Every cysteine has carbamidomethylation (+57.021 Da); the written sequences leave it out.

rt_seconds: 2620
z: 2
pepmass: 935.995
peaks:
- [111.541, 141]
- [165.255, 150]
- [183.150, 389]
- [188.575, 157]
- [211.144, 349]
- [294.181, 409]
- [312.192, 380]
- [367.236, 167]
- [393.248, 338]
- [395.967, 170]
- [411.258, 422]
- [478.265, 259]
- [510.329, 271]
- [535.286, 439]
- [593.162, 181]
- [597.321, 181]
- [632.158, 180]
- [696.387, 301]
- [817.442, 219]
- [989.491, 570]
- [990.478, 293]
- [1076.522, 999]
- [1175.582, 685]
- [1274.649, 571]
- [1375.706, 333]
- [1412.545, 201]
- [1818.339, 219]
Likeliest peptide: VGEPLTVVSPIEDGPAYK 0.90
Calculated mass: 1869.9724 Da; Explained intensity: 73%; Bonds covered: 7 of 17; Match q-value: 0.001; Observed mass: 1869.975 Da; Order not fixed by the main ion series: V1-L5, P10-D13, P15-K18
Fragment annotation:
ion	m/z
y10	1076.522
y11	1175.582
y12	1274.649
y9	989.491
y5	535.286
internal PLTV	411.258
internal PLT-H2O	294.181
internal PL-CO	183.150
internal PLT	312.192
internal PL	211.144
y13	1375.706
b7	696.387
internal PLTVV	510.329
y4	478.265
b6	597.321

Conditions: Proteins were subjected to digestion with trypsin. Instrument: Q Exactive HF; fragmentation: HCD.